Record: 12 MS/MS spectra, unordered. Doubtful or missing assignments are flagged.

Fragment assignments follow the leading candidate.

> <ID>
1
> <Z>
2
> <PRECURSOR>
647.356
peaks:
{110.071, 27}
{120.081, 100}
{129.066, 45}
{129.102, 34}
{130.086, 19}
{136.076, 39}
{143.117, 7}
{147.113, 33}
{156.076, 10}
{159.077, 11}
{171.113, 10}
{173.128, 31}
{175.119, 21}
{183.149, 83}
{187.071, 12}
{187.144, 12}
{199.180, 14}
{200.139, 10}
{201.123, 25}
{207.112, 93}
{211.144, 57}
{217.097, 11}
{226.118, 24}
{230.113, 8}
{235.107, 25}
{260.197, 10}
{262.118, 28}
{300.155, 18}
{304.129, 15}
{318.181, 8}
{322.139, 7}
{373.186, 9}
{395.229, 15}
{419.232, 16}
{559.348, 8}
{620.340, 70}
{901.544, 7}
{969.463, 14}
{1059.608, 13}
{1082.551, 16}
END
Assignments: 120.081 F immonium, 129.102 y1-H2O, 130.086 y1-NH3, 147.113 y1, 207.112 a2, 217.097 b2-H2O, 235.107 b2, 260.197 y2, 300.155 int(IDA), 304.129 b3-H2O, 322.139 b3, 559.348 y5, 901.544 y8, 1059.608 y10
Match: SFSATQIDALLK (99%)
PTMs: none | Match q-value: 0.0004 | Precursor neutral mass: 1292.697 Da | Order taken from the database: S1-F2, T5-I7, D8-L10

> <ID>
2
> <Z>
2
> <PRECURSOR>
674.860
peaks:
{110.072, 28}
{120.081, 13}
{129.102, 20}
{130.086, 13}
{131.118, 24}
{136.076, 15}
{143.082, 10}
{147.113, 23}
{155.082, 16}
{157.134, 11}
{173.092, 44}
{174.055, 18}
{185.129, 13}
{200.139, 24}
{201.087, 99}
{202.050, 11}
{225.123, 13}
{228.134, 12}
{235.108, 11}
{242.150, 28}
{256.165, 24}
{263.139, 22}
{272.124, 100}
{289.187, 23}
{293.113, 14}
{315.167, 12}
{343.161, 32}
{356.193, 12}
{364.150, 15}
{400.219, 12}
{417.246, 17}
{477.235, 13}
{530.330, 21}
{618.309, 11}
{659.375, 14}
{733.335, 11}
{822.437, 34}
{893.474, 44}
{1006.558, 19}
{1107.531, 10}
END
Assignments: 129.102 y1-H2O, 130.086 y1-NH3, 136.076 Y immonium, 143.082 int(AA), 147.113 y1, 157.134 int(AL-CO), 173.092 a2, 185.129 int(AL), 200.139 y2-H2O, 201.087 b2, 235.108 int(AY), 242.150 int(LQ), 256.165 int(AAL), 272.124 b3, 289.187 y3, 293.113 int(YE), 315.167 a4, 343.161 b4, 364.150 int(AYE), 400.219 y4-NH3, 417.246 y4, 477.235 int(LAYE), 530.330 y5, 659.375 y6, 822.437 y7, 893.474 y8, 1006.558 y9
Match: AEAALAYELQAAK (99%)
PTMs: none | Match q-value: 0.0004 | Precursor neutral mass: 1347.705 Da | Order taken from the database: A1-E2

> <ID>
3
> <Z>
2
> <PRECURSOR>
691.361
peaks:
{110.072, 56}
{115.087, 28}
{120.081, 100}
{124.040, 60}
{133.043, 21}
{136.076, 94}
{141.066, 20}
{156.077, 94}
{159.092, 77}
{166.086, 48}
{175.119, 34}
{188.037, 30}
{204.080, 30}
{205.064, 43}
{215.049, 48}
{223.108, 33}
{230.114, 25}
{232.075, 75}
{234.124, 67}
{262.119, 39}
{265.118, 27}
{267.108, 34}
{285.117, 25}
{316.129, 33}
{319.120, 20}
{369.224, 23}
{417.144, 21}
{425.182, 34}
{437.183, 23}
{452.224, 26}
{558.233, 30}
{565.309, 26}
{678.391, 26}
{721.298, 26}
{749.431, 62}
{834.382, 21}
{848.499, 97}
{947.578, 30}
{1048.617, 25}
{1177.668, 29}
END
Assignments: 136.076 Y immonium, 141.066 b2-CH4SO, 175.119 y1, 205.064 b2, 417.144 b4-H2O, 452.224 y3, 565.309 y4, 678.391 y5, 749.431 y6, 848.499 y7, 947.578 y8, 1048.617 y9, 1177.668 y10
Match: GM[+15.9949]ETVVALLYNR (99%)
PTMs: oxidation on M2 | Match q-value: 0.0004 | Precursor neutral mass: 1380.707 Da | Order taken from the database: G1-M2, Y10-N11

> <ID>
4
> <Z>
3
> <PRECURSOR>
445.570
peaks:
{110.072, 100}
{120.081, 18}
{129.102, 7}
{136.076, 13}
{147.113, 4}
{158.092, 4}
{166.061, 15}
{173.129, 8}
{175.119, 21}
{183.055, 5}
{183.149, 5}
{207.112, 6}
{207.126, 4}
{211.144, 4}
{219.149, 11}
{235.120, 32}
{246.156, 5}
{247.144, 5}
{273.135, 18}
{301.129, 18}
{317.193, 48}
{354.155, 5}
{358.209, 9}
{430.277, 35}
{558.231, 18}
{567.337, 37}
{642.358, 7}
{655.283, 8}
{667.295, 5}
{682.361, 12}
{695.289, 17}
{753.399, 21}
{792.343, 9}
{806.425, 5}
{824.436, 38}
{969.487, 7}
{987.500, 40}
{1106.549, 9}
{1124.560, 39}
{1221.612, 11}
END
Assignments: 110.072 H immonium, 136.076 Y immonium, 158.092 y1-NH3, 175.119 y1, 183.149 a2, 207.126 y4-NH3++, 211.144 b2, 235.120 int(PH), 246.156 y2, 273.135 int(HY-CO), 301.129 int(HY), 317.193 y3, 430.277 y4, 567.337 y5, 655.283 int(PHYAAD), 682.361 y6, 753.399 y7, 806.425 y8-H2O, 824.436 y8, 969.487 y9-H2O, 987.500 y9, 1106.549 y10-H2O, 1124.560 y10, 1221.612 y11
Match: IPHYAADHIAAR (99%)
PTMs: none | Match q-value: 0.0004 | Protein: Spectrin beta chain, non-erythrocytic 1 (LOC118278469, A0A9R0E5Y1) | Precursor neutral mass: 1333.688 Da | Order taken from the database: none

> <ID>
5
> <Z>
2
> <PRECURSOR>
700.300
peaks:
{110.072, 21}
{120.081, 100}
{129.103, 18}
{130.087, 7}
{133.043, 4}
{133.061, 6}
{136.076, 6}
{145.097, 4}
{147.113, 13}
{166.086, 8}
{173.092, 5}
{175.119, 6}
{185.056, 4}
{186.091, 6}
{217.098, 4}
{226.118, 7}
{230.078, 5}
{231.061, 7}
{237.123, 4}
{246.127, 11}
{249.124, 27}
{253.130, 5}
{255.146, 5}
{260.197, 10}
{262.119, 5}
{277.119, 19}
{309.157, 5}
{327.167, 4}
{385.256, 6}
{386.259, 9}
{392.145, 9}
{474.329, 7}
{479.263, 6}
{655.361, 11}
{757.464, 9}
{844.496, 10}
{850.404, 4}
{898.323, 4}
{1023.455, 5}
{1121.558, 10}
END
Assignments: 120.081 F immonium, 129.103 y1-H2O, 130.087 y1-NH3, 147.113 y1, 262.119 b2, 479.263 y4, 1023.455 y9
Match: FNDPSMNDAFNK (90%)
PTMs: none | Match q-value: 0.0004 | Precursor neutral mass: 1398.585 Da | Order taken from the database: F1-N2, P4-D8, A9-N11

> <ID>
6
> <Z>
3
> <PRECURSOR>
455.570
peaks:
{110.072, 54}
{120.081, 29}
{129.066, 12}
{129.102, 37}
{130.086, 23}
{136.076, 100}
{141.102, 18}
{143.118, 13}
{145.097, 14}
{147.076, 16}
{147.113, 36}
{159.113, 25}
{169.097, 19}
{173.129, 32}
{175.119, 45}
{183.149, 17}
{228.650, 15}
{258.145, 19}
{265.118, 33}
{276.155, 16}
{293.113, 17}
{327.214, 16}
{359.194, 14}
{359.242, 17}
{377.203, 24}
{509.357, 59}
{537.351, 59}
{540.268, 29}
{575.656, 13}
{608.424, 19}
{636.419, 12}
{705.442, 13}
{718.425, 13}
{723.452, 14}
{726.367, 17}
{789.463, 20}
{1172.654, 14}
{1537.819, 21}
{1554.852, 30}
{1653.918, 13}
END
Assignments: 110.072 H immonium, 136.076 Y immonium, 147.076 a2, 175.119 y1, 228.650 y4++, 359.242 y3, 718.425 y6, 789.463 y7
Match: SSTYHAYVPIAR (90%)
PTMs: none | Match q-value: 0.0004 | Protein: SFRICE_000571 (LOC118275544, A0A2H1VMT0) | Precursor neutral mass: 1363.688 Da | Order taken from the database: S1-H5, Y7-V8, I10-A11

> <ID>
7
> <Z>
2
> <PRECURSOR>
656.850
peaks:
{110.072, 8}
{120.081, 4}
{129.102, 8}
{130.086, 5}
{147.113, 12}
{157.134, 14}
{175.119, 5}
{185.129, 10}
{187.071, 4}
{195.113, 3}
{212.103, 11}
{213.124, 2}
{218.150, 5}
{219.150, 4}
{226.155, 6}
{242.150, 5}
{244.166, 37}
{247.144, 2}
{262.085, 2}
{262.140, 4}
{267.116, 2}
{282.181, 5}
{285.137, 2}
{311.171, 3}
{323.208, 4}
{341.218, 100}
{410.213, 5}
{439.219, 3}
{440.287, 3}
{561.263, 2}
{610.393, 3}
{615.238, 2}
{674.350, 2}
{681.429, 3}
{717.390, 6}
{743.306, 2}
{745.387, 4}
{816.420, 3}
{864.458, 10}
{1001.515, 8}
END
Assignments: 129.102 y1-H2O, 130.086 y1-NH3, 147.113 y1, 157.134 a2, 185.129 b2, 187.071 int(GE), 195.113 int(PP), 226.155 y2-H2O, 242.150 b3, 244.166 y2, 262.085 int(NM[+15.9949]), 323.208 y3-H2O, 341.218 y3, 440.287 y4, 610.393 y6, 681.429 y7, 743.306 b8-NH3
Match: LAGENM[+15.9949]AGLVPPK (99%)
PTMs: oxidation on M6 | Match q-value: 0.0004 | Precursor neutral mass: 1311.685 Da | Order taken from the database: L1-A2, E4-M6, G8-L9

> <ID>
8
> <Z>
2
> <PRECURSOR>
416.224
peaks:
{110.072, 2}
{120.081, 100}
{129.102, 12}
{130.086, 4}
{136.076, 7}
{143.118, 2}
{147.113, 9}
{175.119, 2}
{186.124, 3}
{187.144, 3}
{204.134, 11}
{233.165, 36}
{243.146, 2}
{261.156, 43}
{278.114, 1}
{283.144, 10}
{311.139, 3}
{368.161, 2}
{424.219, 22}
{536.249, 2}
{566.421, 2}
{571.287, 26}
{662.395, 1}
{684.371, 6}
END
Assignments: 120.081 F immonium, 129.102 y1-H2O, 130.086 y1-NH3, 136.076 Y immonium, 147.113 y1, 186.124 y2-H2O, 204.134 y2, 233.165 a2, 243.146 b2-H2O, 261.156 b2, 278.114 int(YGG), 283.144 int(FY-CO), 311.139 int(FY), 368.161 int(FYG), 424.219 y4, 571.287 b4, 684.371 y6
Match: FLFYGGK (99%)
PTMs: none | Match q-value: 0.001 | Precursor neutral mass: 830.433 Da | Order taken from the database: none

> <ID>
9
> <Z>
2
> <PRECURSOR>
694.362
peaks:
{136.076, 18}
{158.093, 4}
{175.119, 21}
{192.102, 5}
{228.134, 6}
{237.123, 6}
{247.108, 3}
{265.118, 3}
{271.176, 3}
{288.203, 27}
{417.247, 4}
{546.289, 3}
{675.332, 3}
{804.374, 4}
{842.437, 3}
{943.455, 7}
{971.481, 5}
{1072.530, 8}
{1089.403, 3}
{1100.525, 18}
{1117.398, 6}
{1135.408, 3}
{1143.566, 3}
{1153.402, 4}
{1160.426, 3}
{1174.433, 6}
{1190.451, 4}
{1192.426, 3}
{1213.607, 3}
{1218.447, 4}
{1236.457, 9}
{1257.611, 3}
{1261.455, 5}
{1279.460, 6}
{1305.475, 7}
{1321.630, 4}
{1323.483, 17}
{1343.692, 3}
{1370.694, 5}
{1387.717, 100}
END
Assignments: 158.093 y1-NH3, 175.119 y1, 228.134 b2, 271.176 y2-NH3, 288.203 y2, 417.247 y3, 546.289 y4, 675.332 y5, 804.374 y6, 842.437 b7, 943.455 y7-NH3, 971.481 b8, 1072.530 a9, 1100.525 b9, 1143.566 y9-NH3, 1213.607 b10, 1257.611 y10-NH3, 1387.717 prec
Match: LNTVREEEELR (99%)
PTMs: none | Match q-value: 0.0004 | Precursor neutral mass: 1386.709 Da | Order taken from the database: L1-N2, T3-R5

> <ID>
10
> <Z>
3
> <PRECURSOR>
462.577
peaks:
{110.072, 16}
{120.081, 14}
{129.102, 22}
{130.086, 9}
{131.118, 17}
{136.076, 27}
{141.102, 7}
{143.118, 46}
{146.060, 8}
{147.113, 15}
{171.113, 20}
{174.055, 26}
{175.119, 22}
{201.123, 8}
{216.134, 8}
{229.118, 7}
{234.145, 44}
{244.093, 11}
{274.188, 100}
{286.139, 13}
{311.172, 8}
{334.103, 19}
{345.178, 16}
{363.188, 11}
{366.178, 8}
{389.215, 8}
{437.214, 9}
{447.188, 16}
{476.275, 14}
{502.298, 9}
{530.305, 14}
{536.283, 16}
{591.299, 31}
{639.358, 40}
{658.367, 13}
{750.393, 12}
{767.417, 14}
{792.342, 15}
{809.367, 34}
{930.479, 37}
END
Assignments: 110.072 H immonium, 136.076 Y immonium, 143.118 a2, 171.113 b2, 175.119 y1, 201.123 int(ID-CO), 229.118 int(ID), 244.093 int(ADG), 274.188 y2, 286.139 b3, 366.178 int(HID), 389.215 y3, 502.298 y4, 639.358 y5, 750.393 y6-NH3, 767.417 y6, 930.479 y7
Match: VADGIYQHIDVR (99%)
PTMs: none | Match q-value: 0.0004 | Precursor neutral mass: 1384.709 Da | Order taken from the database: V1-A2, G4-I5

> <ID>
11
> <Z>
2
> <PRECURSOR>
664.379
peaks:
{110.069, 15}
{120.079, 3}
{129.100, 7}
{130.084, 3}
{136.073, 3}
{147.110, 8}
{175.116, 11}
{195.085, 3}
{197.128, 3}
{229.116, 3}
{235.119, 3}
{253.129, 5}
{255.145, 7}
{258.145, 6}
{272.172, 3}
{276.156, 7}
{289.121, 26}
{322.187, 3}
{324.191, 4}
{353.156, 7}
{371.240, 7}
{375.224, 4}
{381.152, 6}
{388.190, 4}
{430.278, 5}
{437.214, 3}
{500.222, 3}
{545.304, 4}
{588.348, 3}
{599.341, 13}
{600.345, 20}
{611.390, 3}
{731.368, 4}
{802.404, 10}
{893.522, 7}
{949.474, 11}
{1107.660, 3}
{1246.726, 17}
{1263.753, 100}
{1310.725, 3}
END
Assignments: 175.116 y1, 255.145 y2-NH3, 272.172 y2, 371.240 y3, 599.341 y5, 893.522 b8-CH4SO, 1107.660 y10-CH4SO
Match: RLVNM[+15.9949]VVEVPR (90%)
PTMs: oxidation on M5 | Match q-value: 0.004 | Precursor neutral mass: 1326.743 Da | Order taken from the database: R1-V6, V7-E8

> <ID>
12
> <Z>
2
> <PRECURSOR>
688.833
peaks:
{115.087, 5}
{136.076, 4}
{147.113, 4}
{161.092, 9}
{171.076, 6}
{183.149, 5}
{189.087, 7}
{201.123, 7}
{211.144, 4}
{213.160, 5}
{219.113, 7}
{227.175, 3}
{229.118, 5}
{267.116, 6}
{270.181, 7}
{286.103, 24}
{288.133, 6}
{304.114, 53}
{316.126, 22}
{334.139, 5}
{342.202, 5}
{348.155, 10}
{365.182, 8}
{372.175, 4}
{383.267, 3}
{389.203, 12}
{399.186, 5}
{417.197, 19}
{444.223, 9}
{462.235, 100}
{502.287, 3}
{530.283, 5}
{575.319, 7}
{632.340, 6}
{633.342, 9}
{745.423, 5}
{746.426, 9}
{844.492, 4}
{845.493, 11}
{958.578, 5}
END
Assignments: 136.076 Y immonium, 147.113 y1, 267.116 a2
Match: YMLSDLSC[+57.0215]FIK (60%)
Precursor neutral mass: 1375.651 Da

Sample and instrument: The study covers Spodoptera frugiperda and Trichoplusia ni. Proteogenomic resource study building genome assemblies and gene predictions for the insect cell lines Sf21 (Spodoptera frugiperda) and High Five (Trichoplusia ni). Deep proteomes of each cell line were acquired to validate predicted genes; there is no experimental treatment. Proteins were subjected to digestion with trypsin. Multiply charged fragments may be listed at their singly charged m/z, since the data were charge-deconvoluted.